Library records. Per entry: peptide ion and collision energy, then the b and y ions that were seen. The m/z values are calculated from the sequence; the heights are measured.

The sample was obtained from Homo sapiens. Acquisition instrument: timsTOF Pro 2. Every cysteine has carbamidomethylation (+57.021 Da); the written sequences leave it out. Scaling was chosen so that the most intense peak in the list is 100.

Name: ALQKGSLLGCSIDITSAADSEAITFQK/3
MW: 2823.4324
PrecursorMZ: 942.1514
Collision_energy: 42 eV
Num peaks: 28
313.19 43 b3
422.24 48 y3
498.30 35 b5
523.29 45 y4
585.34 32 b6
636.37 30 y5
672.35 68 b13++
698.42 93 b7
707.41 84 y6
741.38 83 y14++
779.42 71 b15++
811.50 81 b8
836.45 16 y7
858.45 14 b17++
868.53 38 b9
923.48 54 y8
1028.56 14 b10
1038.51 45 y9
1109.55 59 y10
1115.59 14 b11
1180.58 36 y11
1228.67 14 b12
1267.62 55 y12
1343.70 100 b13
1368.66 48 y13
1456.78 78 b14
1481.75 17 y14
1557.83 59 b15

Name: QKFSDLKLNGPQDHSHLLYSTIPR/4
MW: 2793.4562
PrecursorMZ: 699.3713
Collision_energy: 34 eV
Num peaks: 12
360.19 39 b6++
385.26 15 y3
573.34 100 y5
593.83 63 y10++
662.36 16 y11++
736.40 28 y6
804.91 25 b14++
847.47 42 b7
849.48 25 y7
962.57 14 y8
1038.55 85 y18++
1186.66 34 y10

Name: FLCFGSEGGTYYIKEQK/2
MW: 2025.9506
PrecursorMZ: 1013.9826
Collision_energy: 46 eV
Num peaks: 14
261.16 71 b2
404.21 18 y3
421.19 64 b3
532.31 100 y4
568.26 61 b4
645.39 18 y5
808.46 18 y6
971.52 77 y7
1129.59 41 y9
1186.61 20 y10
1315.65 20 y11
1459.71 18 y13
1495.66 41 b13
1606.77 18 y14

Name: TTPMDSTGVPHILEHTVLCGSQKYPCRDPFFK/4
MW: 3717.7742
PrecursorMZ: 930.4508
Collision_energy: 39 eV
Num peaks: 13
538.30 98 y4
546.22 59 b5
615.29 37 y9++
675.84 57 b13++
743.37 100 y11++
895.41 62 y14++
951.95 31 y15++
1066.51 72 y8
1185.06 11 y19++
1241.60 11 y20++
1298.15 45 y21++
1415.20 60 y23++
1644.80 26 y28++

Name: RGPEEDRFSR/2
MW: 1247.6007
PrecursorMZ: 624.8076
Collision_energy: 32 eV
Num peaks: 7
409.22 100 y3
440.23 71 b4
565.32 25 y4
569.27 12 b5
684.29 48 b6
1074.50 10 b9
1092.51 47 y9

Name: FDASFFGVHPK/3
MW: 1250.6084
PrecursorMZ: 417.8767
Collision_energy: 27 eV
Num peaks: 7
244.17 25 y2
263.10 52 b2
381.22 37 y3
480.29 17 y4
537.31 100 y5
684.38 78 y6
918.48 78 y8

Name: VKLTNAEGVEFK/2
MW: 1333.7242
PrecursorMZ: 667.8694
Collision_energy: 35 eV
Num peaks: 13
294.18 58 y2
341.25 42 b3
522.29 11 y4
556.35 100 b5
579.31 61 y5
627.38 11 b6
708.36 21 y6
779.39 25 y7
893.44 10 y8
912.51 22 b9
994.48 48 y9
1041.56 13 b10
1107.57 38 y10

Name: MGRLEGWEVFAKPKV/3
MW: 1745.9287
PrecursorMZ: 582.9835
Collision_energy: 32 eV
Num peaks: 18
343.23 100 y3
345.17 26 b3
345.22 47 y6++
415.70 43 b7++
459.28 23 y8++
471.33 11 y4
480.22 35 b8++
542.37 52 y5
587.30 91 b5
644.32 53 b6
689.43 96 y6
788.50 25 y7
830.40 49 b7
917.55 22 y8
959.44 20 b8
1058.51 11 b9
1205.58 9 b10
1404.71 36 b12

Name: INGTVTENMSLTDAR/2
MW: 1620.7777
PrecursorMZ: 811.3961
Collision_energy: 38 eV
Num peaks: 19
228.13 20 b2
285.16 31 b3
361.18 37 y3
386.20 69 b4
462.23 39 y4
485.27 8 b5
575.31 68 y5
586.32 11 b6
662.35 43 y6
793.39 53 y7
907.43 45 y8
960.45 20 b9
1036.47 31 y9
1137.52 100 y10
1236.59 35 y11
1337.64 45 y12
1394.66 43 y13
1447.67 26 b14
1508.70 57 y14

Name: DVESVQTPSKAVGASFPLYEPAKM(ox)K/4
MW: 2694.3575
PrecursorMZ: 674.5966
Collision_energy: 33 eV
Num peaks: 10
422.24 27 y3
536.27 23 b10++
621.32 67 b12++
699.36 100 y12++
727.87 11 y13++
812.92 23 y15++
920.49 77 y17++
943.44 46 b9
1053.52 78 b20++
1071.53 70 b10

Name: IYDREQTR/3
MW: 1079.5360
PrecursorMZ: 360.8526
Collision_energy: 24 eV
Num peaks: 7
339.17 9 b5++
345.19 37 y5++
402.70 100 y6++
404.23 42 y3
484.23 66 y7++
533.27 22 y4
804.40 56 y6